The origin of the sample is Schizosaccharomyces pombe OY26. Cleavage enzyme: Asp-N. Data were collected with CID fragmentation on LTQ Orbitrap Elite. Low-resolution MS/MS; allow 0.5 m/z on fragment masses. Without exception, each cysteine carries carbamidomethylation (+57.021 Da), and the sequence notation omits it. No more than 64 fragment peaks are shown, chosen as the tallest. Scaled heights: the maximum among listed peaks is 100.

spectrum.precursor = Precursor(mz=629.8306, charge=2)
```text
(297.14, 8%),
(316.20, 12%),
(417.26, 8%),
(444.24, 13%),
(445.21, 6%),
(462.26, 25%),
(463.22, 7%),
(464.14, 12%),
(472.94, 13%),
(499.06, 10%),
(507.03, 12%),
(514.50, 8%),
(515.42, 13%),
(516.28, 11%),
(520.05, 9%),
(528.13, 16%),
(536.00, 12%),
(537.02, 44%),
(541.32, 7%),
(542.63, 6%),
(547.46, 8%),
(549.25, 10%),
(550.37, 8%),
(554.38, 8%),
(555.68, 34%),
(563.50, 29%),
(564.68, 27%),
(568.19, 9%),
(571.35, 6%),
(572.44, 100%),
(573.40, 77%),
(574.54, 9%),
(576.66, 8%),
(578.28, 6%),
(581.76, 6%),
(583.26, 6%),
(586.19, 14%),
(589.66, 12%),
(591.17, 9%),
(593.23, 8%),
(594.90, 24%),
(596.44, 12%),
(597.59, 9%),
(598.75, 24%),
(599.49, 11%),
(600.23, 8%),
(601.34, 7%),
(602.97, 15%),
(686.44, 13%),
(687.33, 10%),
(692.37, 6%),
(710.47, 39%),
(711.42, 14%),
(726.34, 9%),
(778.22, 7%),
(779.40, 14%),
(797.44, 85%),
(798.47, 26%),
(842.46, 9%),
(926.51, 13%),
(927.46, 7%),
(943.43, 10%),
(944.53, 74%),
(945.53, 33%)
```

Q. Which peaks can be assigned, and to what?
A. 316.20: y3; 417.26: y4; 573.40: y5; 710.47: y6; 797.44: y7; 944.53: y8; 472.94: y8^2; 537.02: y9^2; 572.44: y10^2; 462.26: b4; 549.25: b5; 686.44: b6; 842.46: b7; 943.43: b8; 692.37: y6-H2O; 297.14: b3-H2O; 444.24: b4-H2O; 926.51: b8-NH3 or y8-H2O; 463.22: b4 iso1; 574.54: y5 iso1; 711.42: y6 iso1; 798.47: y7 iso1; 945.53: y8 iso1

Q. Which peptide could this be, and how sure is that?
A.
- DAKFSHRTPSL (0.99)

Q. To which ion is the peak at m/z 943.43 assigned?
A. m/z 943.43 corresponds to b8, i.e. the first 8 residues (DAKFSHRT), charge 1+.

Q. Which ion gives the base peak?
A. Ion y10^2 is the peak at m/z 572.44: the last 10 residues (AKFSHRTPSL), charge 2+.